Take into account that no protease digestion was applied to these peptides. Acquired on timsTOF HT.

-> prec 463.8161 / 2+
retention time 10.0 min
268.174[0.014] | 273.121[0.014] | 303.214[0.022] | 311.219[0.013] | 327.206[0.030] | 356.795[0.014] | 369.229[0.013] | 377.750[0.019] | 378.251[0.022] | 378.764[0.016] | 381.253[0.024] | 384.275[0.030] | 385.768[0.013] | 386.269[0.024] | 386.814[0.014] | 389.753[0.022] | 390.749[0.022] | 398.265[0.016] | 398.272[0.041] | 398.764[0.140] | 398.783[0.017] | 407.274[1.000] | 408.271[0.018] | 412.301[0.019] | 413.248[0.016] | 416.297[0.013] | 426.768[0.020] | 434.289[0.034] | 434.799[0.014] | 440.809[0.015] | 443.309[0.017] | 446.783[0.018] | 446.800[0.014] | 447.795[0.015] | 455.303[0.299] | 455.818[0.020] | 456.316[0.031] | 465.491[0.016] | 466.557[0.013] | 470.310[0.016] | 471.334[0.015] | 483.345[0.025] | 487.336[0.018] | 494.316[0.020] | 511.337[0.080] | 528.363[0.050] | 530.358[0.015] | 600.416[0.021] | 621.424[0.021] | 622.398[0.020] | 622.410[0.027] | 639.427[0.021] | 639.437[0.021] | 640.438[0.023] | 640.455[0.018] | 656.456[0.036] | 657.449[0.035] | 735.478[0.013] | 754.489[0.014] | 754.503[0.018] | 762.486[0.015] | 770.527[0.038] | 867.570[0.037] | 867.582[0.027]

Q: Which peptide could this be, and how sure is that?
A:
* RGLLAKRL, probability 0.99

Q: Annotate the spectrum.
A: 311.219 (b6-H2O 2+), 385.768 (y7 2+), 389.753 (b7-NH3 2+), 398.272 (b7 2+), 416.297 (y3), 455.303 (prec-NH3 2+), 470.310 (y4-NH3), 487.336 (y4), 494.316 (b5-NH3), 511.337 (b5), 600.416 (y5), 621.424 (b6-H2O), 622.398 (b6-NH3), 639.427 (b6), 770.527 (y7)

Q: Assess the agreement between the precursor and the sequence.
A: Expected m/z 463.8165; deviation -0.9 ppm.